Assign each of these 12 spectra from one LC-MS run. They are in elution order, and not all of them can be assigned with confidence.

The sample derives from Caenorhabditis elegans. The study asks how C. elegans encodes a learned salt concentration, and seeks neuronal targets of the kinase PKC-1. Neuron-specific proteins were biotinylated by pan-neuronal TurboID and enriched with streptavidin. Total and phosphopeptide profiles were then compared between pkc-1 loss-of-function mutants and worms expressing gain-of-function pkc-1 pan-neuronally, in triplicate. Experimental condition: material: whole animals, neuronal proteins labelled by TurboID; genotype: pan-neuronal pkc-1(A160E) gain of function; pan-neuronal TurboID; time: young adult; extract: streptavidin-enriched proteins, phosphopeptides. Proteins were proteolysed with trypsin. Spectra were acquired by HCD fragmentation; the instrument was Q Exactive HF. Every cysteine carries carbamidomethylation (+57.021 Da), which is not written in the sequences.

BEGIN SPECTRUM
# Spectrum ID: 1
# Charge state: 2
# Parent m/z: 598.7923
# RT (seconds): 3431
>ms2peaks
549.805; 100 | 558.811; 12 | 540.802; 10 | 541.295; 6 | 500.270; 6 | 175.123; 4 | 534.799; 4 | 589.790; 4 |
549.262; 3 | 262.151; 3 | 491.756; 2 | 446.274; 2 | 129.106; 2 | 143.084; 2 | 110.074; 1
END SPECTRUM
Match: VPS(ph)SRGSAISR
How sure: 35%
Other contenders: VPSSRGS(ph)AISR (confidence 30%); VPSS(ph)RGSAISR (confidence 25%)
Too few site-determining ions to place the modification firmly.
Labelled peaks (first sequence): 262.151 y2 | 446.274 y4 | 500.270 y10-H3PO4++ | 549.262 y10++ | 549.805 p-H3PO4++ | 589.790 p-H2O++

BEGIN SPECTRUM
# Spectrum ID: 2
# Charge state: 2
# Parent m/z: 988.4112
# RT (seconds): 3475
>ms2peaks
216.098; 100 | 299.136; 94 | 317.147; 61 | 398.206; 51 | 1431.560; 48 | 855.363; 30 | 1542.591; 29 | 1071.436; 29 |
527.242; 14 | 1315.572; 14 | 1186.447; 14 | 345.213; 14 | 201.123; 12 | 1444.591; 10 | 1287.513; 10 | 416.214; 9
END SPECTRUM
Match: SQTVEGSTDSEGGGGTT(ph)PTK
How sure: 70%
Other contenders: SQTVEGSTDSEGGGGT(ph)TPTK (confidence 15%)
Too few site-determining ions to place the modification firmly.
Labelled peaks (first sequence): 201.123 int. TV | 216.098 b2 | 299.136 b3-H2O | 317.147 b3 | 345.213 y3 | 398.206 b4-H2O | 416.214 b4 | 527.242 b5-H2O | 855.363 y9 | 1071.436 y11 | 1186.447 y12 | 1287.513 y13 | 1431.560 y15 | 1542.591 y16-H2O

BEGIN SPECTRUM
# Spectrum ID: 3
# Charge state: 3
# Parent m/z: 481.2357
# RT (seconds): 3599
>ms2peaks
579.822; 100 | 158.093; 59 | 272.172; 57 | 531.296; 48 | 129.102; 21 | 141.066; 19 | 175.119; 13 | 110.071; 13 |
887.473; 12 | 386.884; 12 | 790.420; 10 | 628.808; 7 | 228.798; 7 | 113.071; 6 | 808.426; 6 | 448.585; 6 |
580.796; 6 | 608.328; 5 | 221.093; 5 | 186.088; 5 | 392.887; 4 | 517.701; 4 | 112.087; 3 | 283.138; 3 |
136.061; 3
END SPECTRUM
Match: NAPPRPPTTAS(ph)PR
How sure: 80%
Other contenders: NAPPRPPTT(ph)ASPR (confidence 10%)
Too few site-determining ions to place the modification firmly.
Labelled peaks (first sequence): 112.087 immonium R-NH3 | 158.093 a2 | 175.119 y1 | 186.088 b2 | 272.172 y2 | 283.138 b3 | 448.585 p-H3PO4+++ | 531.296 y10-H3PO4++ | 579.822 y11-H3PO4++ | 628.808 y11++ | 808.426 y8-H3PO4

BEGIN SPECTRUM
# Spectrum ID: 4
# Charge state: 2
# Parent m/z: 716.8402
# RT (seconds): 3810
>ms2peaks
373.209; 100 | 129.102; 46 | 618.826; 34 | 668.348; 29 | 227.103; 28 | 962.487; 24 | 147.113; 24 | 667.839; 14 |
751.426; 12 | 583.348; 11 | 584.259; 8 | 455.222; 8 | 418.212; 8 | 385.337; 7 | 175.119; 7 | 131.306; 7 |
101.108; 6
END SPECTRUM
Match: KQS(ph)EEPAPLPEK
How sure: 90%
Mods: phosphorylation on S3; Monoisotopic mass: 1431.6647 Da; Backbone bonds with an ion: 4 of 11
Labelled peaks: 101.108 a1 | 129.102 y1-H2O | 147.113 y1 | 227.103 int. EP | 373.209 y3 | 455.222 b4-H3PO4 | 583.348 y5 | 584.259 b5-H3PO4 | 667.839 p-H3PO4++ | 751.426 y7 | 962.487 b9-H3PO4

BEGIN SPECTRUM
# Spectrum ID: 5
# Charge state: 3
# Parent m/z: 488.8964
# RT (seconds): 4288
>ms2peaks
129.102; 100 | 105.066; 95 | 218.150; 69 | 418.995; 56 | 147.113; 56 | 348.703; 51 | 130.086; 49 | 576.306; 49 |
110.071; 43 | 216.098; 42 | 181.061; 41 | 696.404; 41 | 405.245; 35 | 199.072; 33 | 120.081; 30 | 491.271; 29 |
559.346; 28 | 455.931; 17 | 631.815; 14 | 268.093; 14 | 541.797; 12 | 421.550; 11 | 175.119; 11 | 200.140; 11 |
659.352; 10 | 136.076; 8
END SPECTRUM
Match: SQS(ph)TGDIHEVIAK
How sure: 90%
Other contenders: SQST(ph)GDIHEVIAK (confidence 10%)
Too few site-determining ions to place the modification firmly.
Mods: phosphorylation on S3; Monoisotopic mass: 1463.6657 Da; Backbone bonds with an ion: 8 of 12
Labelled peaks (first sequence): 110.071 immonium H | 129.102 y1-H2O | 130.086 y1-NH3 | 147.113 y1 | 199.072 b2-NH3 | 200.140 y2-H2O | 216.098 b2 | 218.150 y2 | 348.703 y6++ | 405.245 y7++ | 491.271 y9++ | 541.797 y10++ | 559.346 y5 | 576.306 y11-H3PO4++ | 696.404 y6

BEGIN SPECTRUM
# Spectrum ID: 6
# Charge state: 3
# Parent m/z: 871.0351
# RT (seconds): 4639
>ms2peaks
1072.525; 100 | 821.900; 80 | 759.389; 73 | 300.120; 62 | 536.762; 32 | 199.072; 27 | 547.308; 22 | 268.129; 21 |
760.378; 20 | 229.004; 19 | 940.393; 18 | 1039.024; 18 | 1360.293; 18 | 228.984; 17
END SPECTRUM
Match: DTTPSTAADNDVS(ph)PSPSEPDTDAIK
How sure: 15%
Other contenders: DT(ph)TPSTAADNDVSPSPSEPDTDAIK (confidence 15%); DTT(ph)PSTAADNDVSPSPSEPDTDAIK (confidence 15%); DTTPSTAADNDVSPS(ph)PSEPDTDAIK (confidence 10%)
Too few site-determining ions to place the modification firmly.
Labelled peaks (first sequence): 199.072 b2-H2O | 300.120 b3-H2O | 536.762 y10++ | 547.308 y5 | 759.389 y7 | 1072.525 y10

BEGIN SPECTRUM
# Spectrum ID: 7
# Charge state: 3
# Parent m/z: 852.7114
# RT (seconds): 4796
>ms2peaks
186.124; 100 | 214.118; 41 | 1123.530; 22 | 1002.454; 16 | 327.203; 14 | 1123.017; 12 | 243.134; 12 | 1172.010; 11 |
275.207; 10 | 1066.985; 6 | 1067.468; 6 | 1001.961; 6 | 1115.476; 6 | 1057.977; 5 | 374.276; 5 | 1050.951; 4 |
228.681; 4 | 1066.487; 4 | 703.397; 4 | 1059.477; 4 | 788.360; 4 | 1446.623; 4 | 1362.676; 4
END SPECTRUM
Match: NVLEADEIKEEEGDS(ph)DEAEVKK
How sure: 90%
Mods: phosphorylation on S15; Monoisotopic mass: 2555.1164 Da; Backbone bonds with an ion: 6 of 21
Labelled peaks: 186.124 a2 | 214.118 b2 | 243.134 int. LE | 275.207 y2 | 327.203 b3 | 374.276 y3 | 703.397 y6 | 1001.961 y18-H3PO4++ | 1050.951 y18++ | 1066.487 y19-H3PO4++ | 1066.985 y19-H3PO4++ 13C | 1115.476 y19++ | 1123.017 y20-H3PO4++ | 1172.010 y20++ | 1446.623 y13-H3PO4

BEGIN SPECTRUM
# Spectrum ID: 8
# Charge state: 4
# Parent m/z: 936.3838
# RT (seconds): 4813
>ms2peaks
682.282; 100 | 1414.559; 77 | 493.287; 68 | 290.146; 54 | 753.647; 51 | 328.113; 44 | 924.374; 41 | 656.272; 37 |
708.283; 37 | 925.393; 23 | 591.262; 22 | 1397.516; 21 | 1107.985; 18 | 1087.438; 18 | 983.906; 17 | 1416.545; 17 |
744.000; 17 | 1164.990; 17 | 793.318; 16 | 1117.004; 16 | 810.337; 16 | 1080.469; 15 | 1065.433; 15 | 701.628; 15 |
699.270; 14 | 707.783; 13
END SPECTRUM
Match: GVPRT(ph)PPYENEHEHQDYQAPDDYNQGGYDDR
How sure: 90%
Mods: phosphorylation on T5; Monoisotopic mass: 3741.5030 Da; Backbone bonds with an ion: 9 of 30
Labelled peaks: 290.146 y2 | 328.113 int. PDD | 493.287 b5-H3PO4 | 591.262 b5 | 656.272 b16+++ | 682.282 y6 | 699.270 y12-NH3++ | 707.783 y12++ | 793.318 y7-NH3 | 810.337 y7 | 924.374 y8 | 983.906 b16++ | 1065.433 b17++ | 1080.469 b18-H3PO4++ | 1087.438 y9 | 1164.990 b19++ | 1397.516 y12-NH3 | 1414.559 y12

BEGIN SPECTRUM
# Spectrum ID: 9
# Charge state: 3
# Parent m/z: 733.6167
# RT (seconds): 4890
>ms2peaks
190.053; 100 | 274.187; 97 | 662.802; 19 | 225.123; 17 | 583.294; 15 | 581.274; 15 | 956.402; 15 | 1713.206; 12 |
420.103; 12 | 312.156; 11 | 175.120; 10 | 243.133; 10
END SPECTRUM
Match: (ac)-M(ox)DDELDYGS(ph)DHSIHGDVR
How sure: 55%
Other contenders: (ac)-M(ox)DDELDYGSDHS(ph)IHGDVR (confidence 35%)
Too few site-determining ions to place the modification firmly.
Labelled peaks (first sequence): 175.120 y1 | 190.053 b1 | 225.123 int. EL-H2O | 243.133 int. EL | 274.187 y2 | 420.103 b3 | 581.274 y11-H3PO4++ | 583.294 y5 | 662.802 y12-H3PO4++ | 956.402 y17-H3PO4++

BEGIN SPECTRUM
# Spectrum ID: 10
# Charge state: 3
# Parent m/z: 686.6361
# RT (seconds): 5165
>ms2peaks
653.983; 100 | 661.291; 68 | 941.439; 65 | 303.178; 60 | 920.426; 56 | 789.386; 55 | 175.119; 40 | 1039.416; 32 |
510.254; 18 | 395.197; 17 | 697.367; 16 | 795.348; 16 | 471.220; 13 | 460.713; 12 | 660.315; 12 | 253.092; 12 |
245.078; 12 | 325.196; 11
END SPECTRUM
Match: RVS(ph)DSGIEDVMKNDEQR
How sure: 70%
Other contenders: RVSDS(ph)GIEDVMKNDEQR (confidence 30%)
Too few site-determining ions to place the modification firmly.
Labelled peaks (first sequence): 175.119 y1 | 245.078 int. ED | 303.178 y2 | 325.196 b3-H3PO4 | 395.197 y6++ | 460.713 y7++ | 471.220 b9-H3PO4++ | 510.254 y8++ | 653.983 p-H3PO4+++ | 661.291 y5 | 697.367 b7-H3PO4 | 789.386 y6 | 795.348 b7 | 920.426 y7 | 941.439 b9-H3PO4 | 1039.416 b9

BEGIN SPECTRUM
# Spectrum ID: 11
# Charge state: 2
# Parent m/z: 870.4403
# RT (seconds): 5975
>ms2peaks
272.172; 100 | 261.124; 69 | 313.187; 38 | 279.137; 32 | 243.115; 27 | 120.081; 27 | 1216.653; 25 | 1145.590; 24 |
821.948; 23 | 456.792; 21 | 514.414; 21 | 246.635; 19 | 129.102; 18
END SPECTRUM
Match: ALQLAGESEKFLT(ph)PR
How sure: 80%
Other contenders: ALQLAGES(ph)EKFLTPR (confidence 10%)
Too few site-determining ions to place the modification firmly.
Labelled peaks (first sequence): 120.081 immonium F | 272.172 y2 | 313.187 b3 | 1145.590 y10-H3PO4 | 1216.653 y11-H3PO4

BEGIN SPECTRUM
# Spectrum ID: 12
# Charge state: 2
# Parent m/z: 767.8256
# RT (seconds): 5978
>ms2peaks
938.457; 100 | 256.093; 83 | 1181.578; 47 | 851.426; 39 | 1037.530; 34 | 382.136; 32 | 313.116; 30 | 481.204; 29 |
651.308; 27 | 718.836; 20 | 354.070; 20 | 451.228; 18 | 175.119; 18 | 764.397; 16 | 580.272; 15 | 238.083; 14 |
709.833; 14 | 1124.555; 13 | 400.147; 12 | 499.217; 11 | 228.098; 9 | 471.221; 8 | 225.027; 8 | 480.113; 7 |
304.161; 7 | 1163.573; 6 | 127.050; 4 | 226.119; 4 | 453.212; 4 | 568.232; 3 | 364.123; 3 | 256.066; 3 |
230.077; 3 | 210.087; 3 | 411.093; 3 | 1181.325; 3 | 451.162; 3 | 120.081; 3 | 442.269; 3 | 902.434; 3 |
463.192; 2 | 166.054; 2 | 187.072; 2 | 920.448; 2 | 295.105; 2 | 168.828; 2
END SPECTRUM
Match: S(ph)GEGSVSSLAEFER
How sure: 99%
Mods: phosphorylation on S1; Monoisotopic mass: 1533.6348 Da; Backbone bonds with an ion: 12 of 13
Labelled peaks: 120.081 immonium F | 127.050 b2-H3PO4 | 175.119 y1 | 187.072 int. GE | 225.027 b2 | 256.093 b3-H3PO4 | 304.161 y2 | 313.116 b4-H3PO4 | 354.070 b3 | 400.147 b5-H3PO4 | 411.093 b4 | 451.228 y3 | 480.113 b5-H2O | 499.217 b6-H3PO4 | 580.272 y4 | 651.308 y5 | 718.836 p-H3PO4++ | 764.397 y6 | 851.426 y7 | 920.448 y8-H2O | 938.457 y8 | 1037.530 y9 | 1124.555 y10 | 1163.573 y11-H2O | 1181.578 y11